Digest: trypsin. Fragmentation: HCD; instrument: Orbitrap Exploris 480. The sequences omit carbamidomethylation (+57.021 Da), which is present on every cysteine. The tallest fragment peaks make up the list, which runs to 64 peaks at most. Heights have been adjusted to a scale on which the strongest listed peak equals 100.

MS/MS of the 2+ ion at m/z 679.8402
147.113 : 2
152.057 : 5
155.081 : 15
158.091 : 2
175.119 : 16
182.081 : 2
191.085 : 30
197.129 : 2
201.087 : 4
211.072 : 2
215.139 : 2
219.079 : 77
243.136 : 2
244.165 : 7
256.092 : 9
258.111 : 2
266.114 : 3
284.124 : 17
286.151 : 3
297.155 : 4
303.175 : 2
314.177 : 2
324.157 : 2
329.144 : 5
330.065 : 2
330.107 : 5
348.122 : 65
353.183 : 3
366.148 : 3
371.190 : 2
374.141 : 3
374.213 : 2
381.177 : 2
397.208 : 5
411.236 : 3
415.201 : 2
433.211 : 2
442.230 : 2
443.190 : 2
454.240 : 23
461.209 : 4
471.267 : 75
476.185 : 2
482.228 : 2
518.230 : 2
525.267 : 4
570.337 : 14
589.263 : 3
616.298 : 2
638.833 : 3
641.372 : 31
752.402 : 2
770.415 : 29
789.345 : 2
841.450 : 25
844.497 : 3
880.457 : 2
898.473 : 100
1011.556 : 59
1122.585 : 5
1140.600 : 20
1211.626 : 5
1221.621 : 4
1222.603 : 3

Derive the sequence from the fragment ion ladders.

From precursor m/z 679.8402 and charge 2+, the neutral mass comes to 1357.666 Da.

Starting from water plus a proton (19.018), the y series reads from the C-terminus:
y1 175.119: +156.101 = R
y2 303.175: +128.056 = Q
y3 374.213: +71.038 = A
y4 471.267: +97.054 = P
y5 570.337: +99.070 = V
y6 641.372: +71.035 = A
y7 770.415: +129.043 = E
y8 841.450: +71.035 = A
y9 898.473: +57.023 = G
y10 1011.556: +113.083 = L/I
y11 1140.600: +129.044 = E
y12 1211.626: +71.026 = A
The gap from the last y ion to the whole peptide (MH+) is 147.05, which corresponds to M(+15.99)

With a proton (1.007) as the starting point, the b ladder from the N-terminus reads:
b2 219.079: +218.072 = a gap consistent with A + M(+15.99), or M + S
b3 348.122: +129.043 = E
b4 461.209: +113.087 = L/I
b5 518.230: +57.021 = G
b6 589.263: +71.033 = A
b8 789.345: +200.082 = a gap consistent with A + E

Peptide matched to the spectrum: M[Oxidation]AELGAEAVPAQR, computed mass 1357.666 Da. Telling L from I takes more than these masses.

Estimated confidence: 0.99
Fragment matches: 175.12 -> y1, 303.18 -> y2, 374.21 -> y3, 471.27 -> y4, 570.34 -> y5, 641.37 -> y6, 770.42 -> y7, 841.45 -> y8, 898.47 -> y9, 1011.56 -> y10, 1140.60 -> y11, 1211.63 -> y12, 219.08 -> b2, 348.12 -> b3, 461.21 -> b4, 518.23 -> b5, 589.26 -> b6, 789.35 -> b8, 158.09 -> y1-NH3, 286.15 -> y2-NH3, 454.24 -> y4-NH3, 752.40 -> y7-H2O, 880.46 -> y9-H2O, 1122.59 -> y11-H2O, 155.08 -> b2-CH4SO, 284.12 -> b3-CH4SO, 397.21 -> b4-CH4SO, 525.27 -> b6-CH4SO, 191.09 -> a2, 433.21 -> a4, 197.13 -> int VP, 201.09 -> int AE, 215.14 -> int EL-CO, 243.14 -> int EL, 258.11 -> int GAE, 297.16 -> int PAQ, 329.14 -> int GAEA, 371.19 -> int AELG